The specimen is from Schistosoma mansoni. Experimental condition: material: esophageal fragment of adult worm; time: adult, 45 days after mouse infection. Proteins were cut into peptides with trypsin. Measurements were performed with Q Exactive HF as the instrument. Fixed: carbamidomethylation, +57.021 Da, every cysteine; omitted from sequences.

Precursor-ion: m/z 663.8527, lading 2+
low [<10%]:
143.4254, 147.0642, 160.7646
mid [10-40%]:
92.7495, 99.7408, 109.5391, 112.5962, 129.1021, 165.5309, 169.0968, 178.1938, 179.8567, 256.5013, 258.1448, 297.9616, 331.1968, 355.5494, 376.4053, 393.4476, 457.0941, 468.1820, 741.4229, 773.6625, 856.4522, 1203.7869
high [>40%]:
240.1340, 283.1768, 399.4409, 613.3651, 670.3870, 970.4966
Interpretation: VSAVNDAGPGKPSK (confidence 0.99)
Mods: none | Chemical formula: C56H95N17O20 | Error: -2.3 ppm | Intensity explained: 54% | Cleavages seen: 7 of 13 | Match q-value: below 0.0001 | Measured neutral mass: 1325.691 Da
Peak labels: y1-18 = 129.1021 | b2-18 = 169.0968 | b3-18 = 240.1340 | b3 = 258.1448 | int(PGK) = 283.1768 | y3 = 331.1968 | y6 = 613.3651 | y7 = 670.3870 | y8 = 741.4229 | y9 = 856.4522 | y10 = 970.4966